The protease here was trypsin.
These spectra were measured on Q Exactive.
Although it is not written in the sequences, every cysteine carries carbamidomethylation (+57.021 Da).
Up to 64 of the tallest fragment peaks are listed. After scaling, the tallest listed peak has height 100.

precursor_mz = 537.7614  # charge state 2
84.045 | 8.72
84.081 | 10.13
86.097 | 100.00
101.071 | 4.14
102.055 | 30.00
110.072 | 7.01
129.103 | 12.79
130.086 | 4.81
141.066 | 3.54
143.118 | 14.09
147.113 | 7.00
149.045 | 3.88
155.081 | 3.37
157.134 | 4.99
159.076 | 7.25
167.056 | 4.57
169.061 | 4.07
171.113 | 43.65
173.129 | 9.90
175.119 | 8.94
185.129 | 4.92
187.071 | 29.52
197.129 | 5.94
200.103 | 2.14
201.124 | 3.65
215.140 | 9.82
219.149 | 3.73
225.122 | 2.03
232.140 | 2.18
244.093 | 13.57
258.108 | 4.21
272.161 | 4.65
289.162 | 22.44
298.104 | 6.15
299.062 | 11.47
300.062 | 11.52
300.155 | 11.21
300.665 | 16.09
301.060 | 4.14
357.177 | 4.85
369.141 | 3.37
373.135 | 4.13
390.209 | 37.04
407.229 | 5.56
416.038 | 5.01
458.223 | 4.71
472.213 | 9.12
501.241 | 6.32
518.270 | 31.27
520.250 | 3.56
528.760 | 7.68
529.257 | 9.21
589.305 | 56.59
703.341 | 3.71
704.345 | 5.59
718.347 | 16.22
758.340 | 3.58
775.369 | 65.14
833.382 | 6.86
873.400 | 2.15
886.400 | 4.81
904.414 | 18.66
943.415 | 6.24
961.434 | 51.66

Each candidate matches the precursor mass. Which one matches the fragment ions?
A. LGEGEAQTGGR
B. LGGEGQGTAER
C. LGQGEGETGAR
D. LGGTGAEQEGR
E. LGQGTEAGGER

LGEGEAQTGGR, candidate A. Ion types: b and y; matched: 13 for A, 6 for B, 4 for C, 5 for D and 4 for E.

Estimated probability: 99%
Assigned peaks: [(84.05, "Imm-E-H2O"), (86.10, "Imm-L/I"), (101.07, "Imm-Q"), (102.06, "Imm-E"), (141.07, "internal-TG-H2O"), (143.12, "a2"), (159.08, "internal-TG"), (169.06, "internal-GE-H2O"), (171.11, "b2"), (175.12, "y1"), (187.07, "internal-GE"), (200.10, "internal-AQ"), (232.14, "y2"), (244.09, "internal-GEG"), (258.11, "internal-GEA"), (272.16, "a3"), (289.16, "y3"), (300.16, "b3"), (357.18, "b4"), (373.14, "internal-GEGE"), (390.21, "y4"), (472.21, "y10-H2O^2+"), (501.24, "y5-NH3"), (518.27, "y5"), (528.76, "p-H2O^2+"), (529.26, "p-H2O^2+ isotope"), (589.31, "y6"), (718.35, "y7"), (758.34, "y8-NH3"), (775.37, "y8"), (886.40, "y9-H2O"), (904.41, "y9"), (943.42, "y10-H2O"), (961.43, "y10")]